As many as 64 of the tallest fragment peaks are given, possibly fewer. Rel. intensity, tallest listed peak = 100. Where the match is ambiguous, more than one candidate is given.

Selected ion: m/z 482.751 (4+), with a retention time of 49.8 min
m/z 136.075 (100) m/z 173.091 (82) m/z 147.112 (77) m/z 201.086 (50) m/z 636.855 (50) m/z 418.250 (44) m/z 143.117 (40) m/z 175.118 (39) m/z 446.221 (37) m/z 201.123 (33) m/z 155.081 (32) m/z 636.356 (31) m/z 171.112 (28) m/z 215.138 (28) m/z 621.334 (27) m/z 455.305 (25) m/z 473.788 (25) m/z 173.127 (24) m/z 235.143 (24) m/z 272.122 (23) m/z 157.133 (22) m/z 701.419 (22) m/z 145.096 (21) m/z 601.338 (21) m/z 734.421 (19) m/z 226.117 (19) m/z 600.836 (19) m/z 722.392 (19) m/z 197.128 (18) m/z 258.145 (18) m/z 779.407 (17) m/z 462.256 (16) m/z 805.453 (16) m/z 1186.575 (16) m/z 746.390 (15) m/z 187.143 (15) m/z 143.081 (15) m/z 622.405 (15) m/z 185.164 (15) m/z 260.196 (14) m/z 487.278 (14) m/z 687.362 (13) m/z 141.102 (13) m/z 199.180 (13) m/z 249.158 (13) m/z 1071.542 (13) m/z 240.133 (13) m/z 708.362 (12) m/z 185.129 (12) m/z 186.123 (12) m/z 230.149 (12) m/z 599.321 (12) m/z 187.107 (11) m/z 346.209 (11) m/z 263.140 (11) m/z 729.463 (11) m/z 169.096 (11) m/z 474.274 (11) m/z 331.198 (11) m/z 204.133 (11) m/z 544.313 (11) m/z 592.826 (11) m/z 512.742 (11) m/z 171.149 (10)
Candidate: VAEAAATKDEHALFQAQK 0.99
Formula: C84H134N24O28
Intensity explained: 23%
Neutral mass: 1926.975 Da
Order not shown by the fragments: V1-A2, E3-A4, T7-K8, E10-H11, A16-Q17
Fragment matches:
* 143.117 = a2
* 147.112 = y1
* 171.112 = b2
* 258.145 = y2-NH3
* 272.122 = internal AEA
* 346.209 = y3
* 474.274 = y4
* 621.334 = y5
* 708.362 = y12^2+
* 734.421 = y6
* 779.407 = y14^2+
* 805.453 = y7
* 1071.542 = y9
* 1186.575 = y10

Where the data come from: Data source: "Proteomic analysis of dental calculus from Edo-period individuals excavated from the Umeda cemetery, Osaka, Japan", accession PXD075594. Experimental condition: organism: Homo sapiens; material: dental calculus (archaeological). enzyme=trypsin. Instrument: Q Exactive Plus (fragmentation by HCD).